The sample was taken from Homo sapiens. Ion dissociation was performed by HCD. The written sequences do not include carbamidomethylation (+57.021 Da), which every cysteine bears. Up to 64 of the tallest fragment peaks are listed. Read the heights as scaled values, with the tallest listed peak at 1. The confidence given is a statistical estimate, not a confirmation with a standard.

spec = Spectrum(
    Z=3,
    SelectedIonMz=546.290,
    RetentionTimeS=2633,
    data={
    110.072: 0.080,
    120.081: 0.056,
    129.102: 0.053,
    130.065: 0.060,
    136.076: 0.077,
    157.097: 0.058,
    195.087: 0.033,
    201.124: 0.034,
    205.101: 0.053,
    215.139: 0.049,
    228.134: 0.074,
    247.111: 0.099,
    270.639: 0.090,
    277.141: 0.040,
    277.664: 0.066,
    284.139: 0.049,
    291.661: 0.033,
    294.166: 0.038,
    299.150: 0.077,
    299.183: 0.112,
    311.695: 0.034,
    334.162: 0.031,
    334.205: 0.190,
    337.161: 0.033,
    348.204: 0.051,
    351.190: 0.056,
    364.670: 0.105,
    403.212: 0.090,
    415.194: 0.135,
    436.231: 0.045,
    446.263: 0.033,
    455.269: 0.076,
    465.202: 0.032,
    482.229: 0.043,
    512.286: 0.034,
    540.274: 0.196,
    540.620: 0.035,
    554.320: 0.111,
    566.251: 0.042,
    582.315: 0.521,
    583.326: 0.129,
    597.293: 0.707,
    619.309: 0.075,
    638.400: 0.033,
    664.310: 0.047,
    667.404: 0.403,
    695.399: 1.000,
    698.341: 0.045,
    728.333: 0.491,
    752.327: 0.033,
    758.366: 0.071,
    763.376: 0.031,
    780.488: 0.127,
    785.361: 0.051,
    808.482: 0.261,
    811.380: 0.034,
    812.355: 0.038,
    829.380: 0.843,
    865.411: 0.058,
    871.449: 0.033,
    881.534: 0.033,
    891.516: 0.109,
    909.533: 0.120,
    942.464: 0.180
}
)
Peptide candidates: {"AARPWIITMGHRPM": "99%"}
Calculated monoisotopic mass: 1635.8490 Da
Bonds covered: 9 of 13
From protein: Acid phosphatase type 7 (ACP7, Q6ZNF0)
Organism: Homo sapiens
Marked peaks: Imm-H 110.07, int. GH 195.09, int. IT 215.14, y2 247.11, y4++ 270.64, int. PW 284.14, b5++ 291.66, int. HR 294.17, y5++ 299.15, b3 299.18, b6++ 348.20, int. GHR 351.19, y6++ 364.67, y3 403.21, y7++ 415.19, b8-H2O++ 446.26, b8++ 455.27, int. MGHR 482.23, y4 540.27, parent-NH3+++ 540.62, a5 554.32, b5 582.32, y5 597.29, a6 667.40, b6 695.40, y6 728.33, a7 780.49, b7 808.48, y7-NH3 812.36, y7 829.38, a8 881.53, b8-H2O 891.52, b8 909.53, y8 942.46